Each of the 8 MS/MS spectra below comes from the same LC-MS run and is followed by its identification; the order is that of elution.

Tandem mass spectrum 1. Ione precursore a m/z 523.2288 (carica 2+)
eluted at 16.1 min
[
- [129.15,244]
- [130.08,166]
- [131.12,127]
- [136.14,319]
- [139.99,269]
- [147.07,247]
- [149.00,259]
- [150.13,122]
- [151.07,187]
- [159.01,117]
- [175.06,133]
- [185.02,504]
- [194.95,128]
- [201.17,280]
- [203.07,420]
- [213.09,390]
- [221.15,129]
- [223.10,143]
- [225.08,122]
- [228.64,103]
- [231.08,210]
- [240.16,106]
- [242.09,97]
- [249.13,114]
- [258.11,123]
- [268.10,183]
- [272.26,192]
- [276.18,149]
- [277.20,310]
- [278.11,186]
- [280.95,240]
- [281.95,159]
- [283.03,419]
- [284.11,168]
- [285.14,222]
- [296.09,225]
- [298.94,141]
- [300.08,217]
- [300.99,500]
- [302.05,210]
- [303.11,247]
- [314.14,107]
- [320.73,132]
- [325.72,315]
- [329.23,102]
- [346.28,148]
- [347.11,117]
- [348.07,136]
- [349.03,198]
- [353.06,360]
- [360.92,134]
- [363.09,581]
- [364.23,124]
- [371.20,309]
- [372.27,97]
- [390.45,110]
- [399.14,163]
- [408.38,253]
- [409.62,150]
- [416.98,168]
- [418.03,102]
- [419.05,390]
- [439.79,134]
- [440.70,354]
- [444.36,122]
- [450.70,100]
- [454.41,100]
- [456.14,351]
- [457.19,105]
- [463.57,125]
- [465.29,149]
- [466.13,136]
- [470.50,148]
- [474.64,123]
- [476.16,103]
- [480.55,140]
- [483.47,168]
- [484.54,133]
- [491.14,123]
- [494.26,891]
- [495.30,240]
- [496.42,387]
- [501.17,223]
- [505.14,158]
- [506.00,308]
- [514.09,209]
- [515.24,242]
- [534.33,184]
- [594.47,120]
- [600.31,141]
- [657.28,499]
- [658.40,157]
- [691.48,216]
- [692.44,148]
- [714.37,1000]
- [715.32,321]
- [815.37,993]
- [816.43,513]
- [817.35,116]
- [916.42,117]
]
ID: ETTGYMSEK
Reliability: 0.99
Modifications: none; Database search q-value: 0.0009; Residues whose order the peaks leave open: none
Assignments: 147.07 is y1 | 276.18 is y2 | 363.09 is y3 | 494.26 is y4 | 657.28 is y5 | 714.37 is y6 | 815.37 is y7 | 408.38 is y7^2 | 916.42 is y8 | 231.08 is b2 | 129.15 is y1-H2O | 258.11 is y2-H2O | 213.09 is b2-H2O | 314.14 is b3-H2O | 371.20 is b4-H2O | 203.07 is a2 | 136.14 is imm Y | 364.23 is y3 iso1 | 372.27 is b4-H2O iso1 | 495.30 is y4 iso1 | 658.40 is y5 iso1 | 715.32 is y6 iso1 | 816.43 is y7 iso1

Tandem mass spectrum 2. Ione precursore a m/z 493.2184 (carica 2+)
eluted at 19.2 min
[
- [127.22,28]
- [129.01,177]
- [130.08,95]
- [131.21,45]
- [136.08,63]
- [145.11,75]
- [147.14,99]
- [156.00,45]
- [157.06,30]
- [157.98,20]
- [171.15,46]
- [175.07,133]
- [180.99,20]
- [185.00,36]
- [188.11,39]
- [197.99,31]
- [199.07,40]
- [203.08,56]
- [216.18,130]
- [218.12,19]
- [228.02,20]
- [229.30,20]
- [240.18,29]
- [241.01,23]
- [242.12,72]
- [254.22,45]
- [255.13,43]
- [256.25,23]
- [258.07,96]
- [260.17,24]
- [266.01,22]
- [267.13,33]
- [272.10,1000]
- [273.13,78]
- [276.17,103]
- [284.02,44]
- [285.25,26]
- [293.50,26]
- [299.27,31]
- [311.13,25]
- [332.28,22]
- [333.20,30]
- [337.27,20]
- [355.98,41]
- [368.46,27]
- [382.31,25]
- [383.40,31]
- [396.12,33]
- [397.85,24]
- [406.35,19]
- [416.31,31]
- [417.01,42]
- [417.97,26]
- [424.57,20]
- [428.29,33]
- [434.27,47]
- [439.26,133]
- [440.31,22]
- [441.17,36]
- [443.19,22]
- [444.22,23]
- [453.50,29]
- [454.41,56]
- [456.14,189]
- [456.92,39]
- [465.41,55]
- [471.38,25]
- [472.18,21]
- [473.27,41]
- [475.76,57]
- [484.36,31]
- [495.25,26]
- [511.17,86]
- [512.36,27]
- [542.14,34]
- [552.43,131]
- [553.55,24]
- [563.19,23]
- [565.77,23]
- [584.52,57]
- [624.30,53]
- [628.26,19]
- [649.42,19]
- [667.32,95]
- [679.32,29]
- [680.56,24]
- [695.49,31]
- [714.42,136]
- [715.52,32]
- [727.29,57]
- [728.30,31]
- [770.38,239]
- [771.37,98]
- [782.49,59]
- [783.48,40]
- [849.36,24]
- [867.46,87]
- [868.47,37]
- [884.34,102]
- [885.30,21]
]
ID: TNCDLYEK
Reliability: 0.99
Modifications: none; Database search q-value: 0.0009; Residues whose order the peaks leave open: none
Assignments: 147.14 is y1 | 276.17 is y2 | 439.26 is y3 | 552.43 is y4 | 667.32 is y5 | 770.38 is y6 | 884.34 is y7 | 216.18 is b2 | 867.46 is y7-NH3 | 199.07 is b2-NH3 | 188.11 is a2 | 136.08 is imm Y | 440.31 is y3 iso1 | 553.55 is y4 iso1 | 771.37 is y6 iso1 | 868.47 is y7-NH3 iso1 | 885.30 is y7 iso1

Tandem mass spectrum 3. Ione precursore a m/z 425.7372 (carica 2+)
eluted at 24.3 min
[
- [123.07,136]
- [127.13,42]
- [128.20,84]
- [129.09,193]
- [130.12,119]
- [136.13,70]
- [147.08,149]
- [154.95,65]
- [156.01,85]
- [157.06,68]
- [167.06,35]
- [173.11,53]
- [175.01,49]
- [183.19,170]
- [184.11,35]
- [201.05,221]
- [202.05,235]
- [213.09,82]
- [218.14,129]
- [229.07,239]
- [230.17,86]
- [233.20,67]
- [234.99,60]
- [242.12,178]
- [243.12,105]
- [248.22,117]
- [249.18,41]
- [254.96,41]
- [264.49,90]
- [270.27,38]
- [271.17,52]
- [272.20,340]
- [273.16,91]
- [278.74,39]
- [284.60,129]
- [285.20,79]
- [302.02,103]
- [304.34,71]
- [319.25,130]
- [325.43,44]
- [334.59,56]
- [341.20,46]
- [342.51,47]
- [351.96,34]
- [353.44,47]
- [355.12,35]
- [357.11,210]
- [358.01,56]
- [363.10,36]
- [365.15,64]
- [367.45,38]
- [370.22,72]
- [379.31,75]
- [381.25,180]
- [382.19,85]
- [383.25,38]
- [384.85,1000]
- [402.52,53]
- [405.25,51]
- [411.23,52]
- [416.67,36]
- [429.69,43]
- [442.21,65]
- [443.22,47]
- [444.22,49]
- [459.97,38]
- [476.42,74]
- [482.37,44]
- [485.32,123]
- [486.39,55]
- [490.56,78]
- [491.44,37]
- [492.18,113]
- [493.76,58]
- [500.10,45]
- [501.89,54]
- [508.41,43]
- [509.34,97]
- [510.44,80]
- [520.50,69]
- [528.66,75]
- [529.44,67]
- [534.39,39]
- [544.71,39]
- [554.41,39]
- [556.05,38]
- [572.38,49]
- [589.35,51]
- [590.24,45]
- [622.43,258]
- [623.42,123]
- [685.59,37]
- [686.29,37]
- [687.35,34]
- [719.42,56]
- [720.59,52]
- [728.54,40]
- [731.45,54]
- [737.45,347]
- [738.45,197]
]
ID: LDLQYAK
Reliability: 0.90
Modifications: none; Residues whose order the peaks leave open: none
Assignments: 147.08 is y1 | 218.14 is y2 | 381.25 is y3 | 509.34 is y4 | 622.43 is y5 | 737.45 is y6 | 229.07 is b2 | 129.09 is y1-H2O | 719.42 is y6-H2O | 201.05 is a2 or y2-NH3 | 136.13 is imm Y | 623.42 is y5 iso1 | 738.45 is y6 iso1

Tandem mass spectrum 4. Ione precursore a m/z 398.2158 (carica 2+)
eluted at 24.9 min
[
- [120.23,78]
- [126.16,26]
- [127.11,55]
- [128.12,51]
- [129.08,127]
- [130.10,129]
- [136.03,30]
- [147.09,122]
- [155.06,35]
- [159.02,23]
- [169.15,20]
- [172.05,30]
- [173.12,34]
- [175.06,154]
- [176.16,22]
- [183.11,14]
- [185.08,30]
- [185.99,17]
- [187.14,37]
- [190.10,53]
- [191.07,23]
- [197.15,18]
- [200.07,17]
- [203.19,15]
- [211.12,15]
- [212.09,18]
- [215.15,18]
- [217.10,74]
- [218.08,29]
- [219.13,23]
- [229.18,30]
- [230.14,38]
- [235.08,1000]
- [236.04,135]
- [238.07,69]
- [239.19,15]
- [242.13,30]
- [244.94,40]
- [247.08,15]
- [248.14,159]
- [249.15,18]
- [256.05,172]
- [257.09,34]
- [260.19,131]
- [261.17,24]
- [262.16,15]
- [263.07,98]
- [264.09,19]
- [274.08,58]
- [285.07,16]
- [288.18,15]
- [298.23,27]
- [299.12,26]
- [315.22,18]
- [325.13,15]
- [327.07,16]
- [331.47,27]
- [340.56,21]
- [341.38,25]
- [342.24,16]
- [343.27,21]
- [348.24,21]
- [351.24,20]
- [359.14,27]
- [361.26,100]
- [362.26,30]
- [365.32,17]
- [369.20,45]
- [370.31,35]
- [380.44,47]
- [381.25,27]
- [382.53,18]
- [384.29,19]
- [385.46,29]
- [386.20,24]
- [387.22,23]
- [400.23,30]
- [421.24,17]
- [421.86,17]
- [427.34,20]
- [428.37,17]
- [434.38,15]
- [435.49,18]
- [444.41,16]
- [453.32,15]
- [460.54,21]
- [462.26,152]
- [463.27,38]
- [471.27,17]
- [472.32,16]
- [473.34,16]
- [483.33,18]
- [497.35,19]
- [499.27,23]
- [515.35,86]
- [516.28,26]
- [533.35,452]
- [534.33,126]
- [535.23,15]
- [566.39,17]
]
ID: DFATTLK
Reliability: 0.99
Modifications: none; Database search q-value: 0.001; Residues whose order the peaks leave open: D1-F2
Assignments: 147.09 is y1 | 260.19 is y2 | 361.26 is y3 | 462.26 is y4 | 533.35 is y5 | 263.07 is b2 | 129.08 is y1-H2O | 130.10 is y1-NH3 | 242.13 is y2-H2O | 343.27 is y3-H2O | 515.35 is y5-H2O | 235.08 is a2 | 362.26 is y3 iso1 | 463.27 is y4 iso1 | 534.33 is y5 iso1

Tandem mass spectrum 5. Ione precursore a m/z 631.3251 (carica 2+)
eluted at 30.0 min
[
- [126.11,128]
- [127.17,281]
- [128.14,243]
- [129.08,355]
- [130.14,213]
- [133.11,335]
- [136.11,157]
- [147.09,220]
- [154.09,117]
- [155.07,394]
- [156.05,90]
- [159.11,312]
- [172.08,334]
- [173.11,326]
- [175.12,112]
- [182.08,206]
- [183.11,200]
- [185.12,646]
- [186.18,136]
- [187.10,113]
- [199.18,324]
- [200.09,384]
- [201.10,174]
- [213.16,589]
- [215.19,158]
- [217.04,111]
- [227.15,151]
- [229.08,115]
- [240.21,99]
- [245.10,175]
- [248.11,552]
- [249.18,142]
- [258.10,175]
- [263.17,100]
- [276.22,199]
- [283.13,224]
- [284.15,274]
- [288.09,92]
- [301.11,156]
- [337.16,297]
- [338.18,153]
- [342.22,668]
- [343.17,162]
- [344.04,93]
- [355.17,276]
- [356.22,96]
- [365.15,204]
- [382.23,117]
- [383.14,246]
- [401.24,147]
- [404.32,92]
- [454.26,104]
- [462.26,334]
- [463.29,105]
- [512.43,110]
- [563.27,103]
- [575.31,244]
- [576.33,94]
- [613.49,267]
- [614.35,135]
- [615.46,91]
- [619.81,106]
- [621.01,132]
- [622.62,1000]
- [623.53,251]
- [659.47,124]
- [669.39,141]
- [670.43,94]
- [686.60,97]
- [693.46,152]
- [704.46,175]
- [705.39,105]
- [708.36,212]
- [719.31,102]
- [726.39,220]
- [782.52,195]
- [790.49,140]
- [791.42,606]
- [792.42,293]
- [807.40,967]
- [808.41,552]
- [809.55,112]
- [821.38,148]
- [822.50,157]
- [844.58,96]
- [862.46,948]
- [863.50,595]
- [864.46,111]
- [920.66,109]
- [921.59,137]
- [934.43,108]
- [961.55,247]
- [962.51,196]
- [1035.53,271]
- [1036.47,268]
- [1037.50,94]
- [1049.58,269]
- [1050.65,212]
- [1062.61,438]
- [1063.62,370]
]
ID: QATVASELWEK
Reliability: 0.99
Modifications: none; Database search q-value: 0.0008; Residues whose order the peaks leave open: Q1-A2
Assignments: 147.09 is y1 | 276.22 is y2 | 462.26 is y3 | 575.31 is y4 | 704.46 is y5 | 791.42 is y6 | 862.46 is y7 | 961.55 is y8 | 1062.61 is y9 | 200.09 is b2 | 301.11 is b3 | 129.08 is y1-H2O | 182.08 is b2-H2O | 283.13 is b3-H2O | 284.15 is b3-NH3 | 382.23 is b4-H2O | 383.14 is b4-NH3 | 454.26 is b5-NH3 | 669.39 is b7-H2O | 172.08 is a2 | 622.62 is precursor-H2O^2 | 159.11 is imm W | 463.29 is y3 iso1 | 576.33 is y4 iso1 | 705.39 is y5 iso1 | 792.42 is y6 iso1 | 863.50 is y7 iso1 | 1063.62 is y9 iso1

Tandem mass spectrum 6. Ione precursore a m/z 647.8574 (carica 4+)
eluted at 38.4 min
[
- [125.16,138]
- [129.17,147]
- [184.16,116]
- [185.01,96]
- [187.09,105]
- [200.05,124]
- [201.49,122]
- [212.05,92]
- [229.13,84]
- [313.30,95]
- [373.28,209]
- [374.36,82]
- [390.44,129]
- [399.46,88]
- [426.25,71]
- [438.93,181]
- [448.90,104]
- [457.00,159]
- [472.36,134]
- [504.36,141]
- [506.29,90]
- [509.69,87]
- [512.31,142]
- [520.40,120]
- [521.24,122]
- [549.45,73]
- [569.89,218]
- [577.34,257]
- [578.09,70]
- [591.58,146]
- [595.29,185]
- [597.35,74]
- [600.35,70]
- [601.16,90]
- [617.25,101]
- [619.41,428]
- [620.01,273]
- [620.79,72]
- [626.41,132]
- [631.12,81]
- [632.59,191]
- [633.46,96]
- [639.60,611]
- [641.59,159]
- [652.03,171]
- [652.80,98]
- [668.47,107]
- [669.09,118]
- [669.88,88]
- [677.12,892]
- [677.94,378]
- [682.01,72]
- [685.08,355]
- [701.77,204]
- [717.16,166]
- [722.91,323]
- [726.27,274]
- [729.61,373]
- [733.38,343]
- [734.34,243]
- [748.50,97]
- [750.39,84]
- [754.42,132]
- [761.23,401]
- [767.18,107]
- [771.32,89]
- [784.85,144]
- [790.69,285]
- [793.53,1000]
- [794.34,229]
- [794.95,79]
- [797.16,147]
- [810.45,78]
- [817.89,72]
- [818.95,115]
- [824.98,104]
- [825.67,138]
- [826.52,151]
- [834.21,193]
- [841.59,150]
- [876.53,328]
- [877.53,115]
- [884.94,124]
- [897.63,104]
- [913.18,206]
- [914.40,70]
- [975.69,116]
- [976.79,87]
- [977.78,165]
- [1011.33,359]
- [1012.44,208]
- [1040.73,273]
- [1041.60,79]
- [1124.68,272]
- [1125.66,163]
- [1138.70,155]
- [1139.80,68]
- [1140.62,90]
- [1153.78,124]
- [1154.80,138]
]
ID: NPPDIVGKTSQVTLYVFEKVPTR
Reliability: 0.99
Modifications: none; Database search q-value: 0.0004; Residues whose order the peaks leave open: N1-P2, V6-T9, Q11-V12, T13-L14, P21-R23
Assignments: 373.28 is y3 | 472.36 is y4 | 600.35 is y5 | 729.61 is y6 | 876.53 is y7 | 975.69 is y8 | 1138.70 is y9 | 677.12 is y11^2 | 790.69 is y13^2 | 834.21 is y14^2 | 685.08 is y18^3 | 722.91 is y19^3 | 1140.62 is y20^2 | 761.23 is y20^3 | 212.05 is b2 | 184.16 is a2 | 726.27 is b14^2 or y12^2 | 793.53 is y21^3 or a8 | 877.53 is y7 iso1 | 976.79 is y8 iso1 | 1139.80 is y9 iso1

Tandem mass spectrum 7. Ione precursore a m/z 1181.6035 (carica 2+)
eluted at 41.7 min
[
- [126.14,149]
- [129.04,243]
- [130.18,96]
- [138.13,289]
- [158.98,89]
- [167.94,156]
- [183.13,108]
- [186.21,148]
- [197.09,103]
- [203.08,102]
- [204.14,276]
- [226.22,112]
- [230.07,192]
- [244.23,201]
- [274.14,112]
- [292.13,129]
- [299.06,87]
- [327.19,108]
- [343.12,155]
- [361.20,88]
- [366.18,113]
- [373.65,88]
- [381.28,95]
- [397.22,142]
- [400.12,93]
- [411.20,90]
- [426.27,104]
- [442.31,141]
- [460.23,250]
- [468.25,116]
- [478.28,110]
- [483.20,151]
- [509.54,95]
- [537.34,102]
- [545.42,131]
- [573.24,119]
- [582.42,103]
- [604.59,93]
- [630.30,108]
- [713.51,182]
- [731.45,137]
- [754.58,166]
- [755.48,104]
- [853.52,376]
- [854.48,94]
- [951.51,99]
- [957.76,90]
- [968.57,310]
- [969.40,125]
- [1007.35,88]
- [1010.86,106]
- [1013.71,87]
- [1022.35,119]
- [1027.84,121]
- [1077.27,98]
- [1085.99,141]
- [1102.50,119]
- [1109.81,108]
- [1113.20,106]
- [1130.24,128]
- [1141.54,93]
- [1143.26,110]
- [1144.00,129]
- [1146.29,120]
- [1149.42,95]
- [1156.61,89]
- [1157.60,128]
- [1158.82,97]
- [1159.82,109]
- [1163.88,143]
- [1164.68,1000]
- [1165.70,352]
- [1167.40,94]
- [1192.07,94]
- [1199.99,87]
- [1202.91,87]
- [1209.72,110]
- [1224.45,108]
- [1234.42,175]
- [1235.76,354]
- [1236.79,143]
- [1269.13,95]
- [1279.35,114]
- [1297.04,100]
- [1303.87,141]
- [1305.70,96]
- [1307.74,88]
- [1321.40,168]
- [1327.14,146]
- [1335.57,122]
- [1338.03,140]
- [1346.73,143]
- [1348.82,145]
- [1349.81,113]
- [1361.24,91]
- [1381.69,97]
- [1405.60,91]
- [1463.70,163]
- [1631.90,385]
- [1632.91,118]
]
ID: MVTGALGTPADLAPVDVEFSFPK
Reliability: 0.99
Modifications: none; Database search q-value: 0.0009; Residues whose order the peaks leave open: M1-A5, P9-A10, P14-V15, E18-F19, S20-F21, P22-K23
Assignments: 244.23 is y2 | 478.28 is y4 | 754.58 is y6 | 853.52 is y7 | 968.57 is y8 | 1164.68 is y10 | 1235.76 is y11 | 1348.82 is y12 | 1463.70 is y13 | 1631.90 is y15 | 460.23 is b5 | 573.24 is b6 | 630.30 is b7 | 731.45 is b8 | 226.22 is y2-H2O | 951.51 is y8-NH3 | 442.31 is b5-H2O | 713.51 is b8-H2O | 361.20 is a4 | 545.42 is a6 | 755.48 is y6 iso1 | 854.48 is y7 iso1 | 969.40 is y8 iso1 | 1165.70 is y10 iso1 | 1236.79 is y11 iso1 | 1349.81 is y12 iso1 | 1632.91 is y15 iso1

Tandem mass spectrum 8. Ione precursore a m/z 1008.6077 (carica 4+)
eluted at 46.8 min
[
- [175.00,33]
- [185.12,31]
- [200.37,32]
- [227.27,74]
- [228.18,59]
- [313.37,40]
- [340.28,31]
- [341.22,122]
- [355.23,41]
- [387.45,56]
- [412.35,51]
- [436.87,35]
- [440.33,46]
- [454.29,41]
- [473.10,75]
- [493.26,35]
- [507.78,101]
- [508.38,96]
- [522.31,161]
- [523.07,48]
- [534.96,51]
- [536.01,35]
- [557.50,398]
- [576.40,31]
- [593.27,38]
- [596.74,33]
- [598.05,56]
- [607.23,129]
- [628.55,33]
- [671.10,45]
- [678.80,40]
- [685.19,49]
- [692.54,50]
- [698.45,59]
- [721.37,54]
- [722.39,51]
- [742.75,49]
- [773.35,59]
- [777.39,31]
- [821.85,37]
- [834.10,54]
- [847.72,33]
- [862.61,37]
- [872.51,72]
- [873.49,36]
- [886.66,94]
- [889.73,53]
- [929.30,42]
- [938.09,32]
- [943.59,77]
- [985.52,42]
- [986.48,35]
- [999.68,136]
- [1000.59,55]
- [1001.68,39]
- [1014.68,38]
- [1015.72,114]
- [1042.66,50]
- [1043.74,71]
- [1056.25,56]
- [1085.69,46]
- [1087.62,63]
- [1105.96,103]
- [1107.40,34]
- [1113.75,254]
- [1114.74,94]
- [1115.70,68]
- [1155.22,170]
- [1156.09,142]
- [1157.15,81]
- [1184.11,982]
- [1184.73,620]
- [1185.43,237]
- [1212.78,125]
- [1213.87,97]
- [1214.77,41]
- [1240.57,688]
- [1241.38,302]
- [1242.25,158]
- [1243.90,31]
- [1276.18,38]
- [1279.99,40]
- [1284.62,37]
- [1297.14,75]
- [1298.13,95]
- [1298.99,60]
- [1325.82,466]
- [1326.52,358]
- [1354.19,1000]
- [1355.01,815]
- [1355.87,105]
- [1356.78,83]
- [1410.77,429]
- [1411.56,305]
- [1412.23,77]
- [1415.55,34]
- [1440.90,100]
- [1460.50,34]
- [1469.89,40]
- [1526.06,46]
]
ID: VPTRYGVVLGAVIGGILGVVLLLLLLFYLIRYCWLR
Reliability: 0.99
Modifications: none; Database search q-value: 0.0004; Residues whose order the peaks leave open: V1-R4, Y5-V8, G14-I16, V20-L21, L26-R36
Assignments: 886.66 is y13^2 | 999.68 is y15^2 | 1105.96 is y17^2 | 1155.22 is y18^2 | 1184.11 is y19^2 | 1240.57 is y20^2 | 1354.19 is y23^2 | 1410.77 is y24^2 | 454.29 is b4 | 872.51 is b8 | 985.52 is b9 | 1042.66 is b10 | 1113.75 is b11 | 557.50 is b11^2 | 1212.78 is b12 | 607.23 is b12^2 | 1243.90 is b25^2 | 1184.73 is a12 | 873.49 is b8 iso1 | 1114.74 is b11 iso1 | 1213.87 is b12 iso1

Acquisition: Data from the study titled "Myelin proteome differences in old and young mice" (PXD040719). Organism(s): Mus musculus. Recorded for this sample: strain: C57BL/6J; material: sciatic nerve myelin fraction (pooled nerves); extract: myelin isolated by sucrose gradient ultracentrifugation. The enzyme used for digestion was trypsin. Instrument: Orbitrap Fusion Lumos; fragmentation: HCD. Fragment masses are of low resolution, good to about 0.5 m/z.